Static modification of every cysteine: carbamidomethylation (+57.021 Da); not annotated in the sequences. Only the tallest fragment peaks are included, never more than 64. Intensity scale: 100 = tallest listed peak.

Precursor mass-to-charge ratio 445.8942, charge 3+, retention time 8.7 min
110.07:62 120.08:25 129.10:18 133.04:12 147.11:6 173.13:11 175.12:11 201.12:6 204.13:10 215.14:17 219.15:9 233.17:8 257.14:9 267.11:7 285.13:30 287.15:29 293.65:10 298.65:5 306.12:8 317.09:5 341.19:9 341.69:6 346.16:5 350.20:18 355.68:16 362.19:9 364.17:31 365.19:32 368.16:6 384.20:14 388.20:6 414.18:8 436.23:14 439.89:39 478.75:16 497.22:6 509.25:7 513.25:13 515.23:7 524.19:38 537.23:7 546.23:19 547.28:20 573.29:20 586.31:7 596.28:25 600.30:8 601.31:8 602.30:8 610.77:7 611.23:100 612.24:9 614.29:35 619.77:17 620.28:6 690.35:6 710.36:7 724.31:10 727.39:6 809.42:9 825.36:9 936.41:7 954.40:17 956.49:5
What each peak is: 110.07 = Imm-H, 120.08 = Imm-F, 175.12 = y1, 215.14 = a2, 287.15 = y4 2+, 355.68 = y5 2+, 362.19 = b3-H2O, 365.19 = y8 3+, 436.23 = y3, 439.89 = precursor-H2O 3+, 478.75 = y7 2+, 509.25 = b4-H2O, 547.28 = y8 2+, 573.29 = y4, 710.36 = y5, 809.42 = y6, 956.49 = y7
Call: ELHFVHHNFR 0.99
Molecular formula: C62H86N20O14
Calculated monoisotopic mass: 1334.6632 Da
Precursor error: -1.8 ppm
Cleavages seen: 7 of 9
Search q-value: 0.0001
Order not shown by the fragments: E1-L2, N8-F9
Likely also present: VFHETLSCCGK [z=3] - 147.11 = y1, 204.13 = y2, 364.17 = y3, 384.20 = b3, 513.25 = b4, 524.19 = y4, 611.23 = y5, 614.29 = b5, 724.31 = y6, 825.36 = y7, 954.40 = y8

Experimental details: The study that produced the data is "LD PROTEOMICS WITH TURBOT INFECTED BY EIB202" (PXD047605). Organism of origin: Scophthalmus maximus. Sample conditions: material: liver lipid droplets; time: 48 hours post-injection; treatment: PBS injection (control). Digestion: trypsin. Tandem mass spectra were obtained on Q Exactive HF by means of HCD fragmentation.